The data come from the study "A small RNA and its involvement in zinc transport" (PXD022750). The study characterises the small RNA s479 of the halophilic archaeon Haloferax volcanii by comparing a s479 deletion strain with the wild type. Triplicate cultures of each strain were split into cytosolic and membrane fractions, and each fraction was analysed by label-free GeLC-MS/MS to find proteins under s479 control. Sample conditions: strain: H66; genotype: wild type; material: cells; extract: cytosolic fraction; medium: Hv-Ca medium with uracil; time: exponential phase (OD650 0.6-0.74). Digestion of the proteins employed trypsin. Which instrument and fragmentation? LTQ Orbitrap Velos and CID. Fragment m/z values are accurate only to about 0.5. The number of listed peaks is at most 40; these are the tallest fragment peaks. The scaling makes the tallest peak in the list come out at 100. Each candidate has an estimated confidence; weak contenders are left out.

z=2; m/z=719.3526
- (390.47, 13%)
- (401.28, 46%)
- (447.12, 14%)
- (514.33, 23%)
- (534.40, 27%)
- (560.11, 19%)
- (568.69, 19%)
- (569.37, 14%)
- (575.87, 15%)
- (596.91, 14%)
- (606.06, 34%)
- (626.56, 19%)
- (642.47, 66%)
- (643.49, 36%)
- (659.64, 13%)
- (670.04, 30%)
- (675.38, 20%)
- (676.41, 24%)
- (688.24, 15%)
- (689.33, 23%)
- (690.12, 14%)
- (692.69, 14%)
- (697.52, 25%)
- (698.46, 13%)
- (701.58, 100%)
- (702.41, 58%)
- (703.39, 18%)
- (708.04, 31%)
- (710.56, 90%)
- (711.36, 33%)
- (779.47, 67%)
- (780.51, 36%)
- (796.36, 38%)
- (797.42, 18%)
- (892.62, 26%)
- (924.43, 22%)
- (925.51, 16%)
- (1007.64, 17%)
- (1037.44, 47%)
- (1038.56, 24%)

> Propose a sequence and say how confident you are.
VSDEDLHGALPER
Probability correct: 99%

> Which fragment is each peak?
ion	m/z
p-H2O++	710.56
y(7)	779.47
y(6)	642.47
b(10)	1037.44
y(3)	401.28
b(7)	796.36
y(7) 13C	780.51
y(6) 13C	643.49
y(12)++	670.04
y(8)	892.62
b(10) 13C	1038.56
y(4)	514.33
b(9)	924.43
y(11)++	626.56
b(7) 13C	797.42
y(9)	1007.64
b(9) 13C	925.51
y(7)++	390.47

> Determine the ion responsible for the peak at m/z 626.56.
The peak at m/z 626.56 is assigned to y(11)++, which represents the last 11 residues (DEDLHGALPER), charge 2+.

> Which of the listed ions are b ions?
b7, b9 and b10.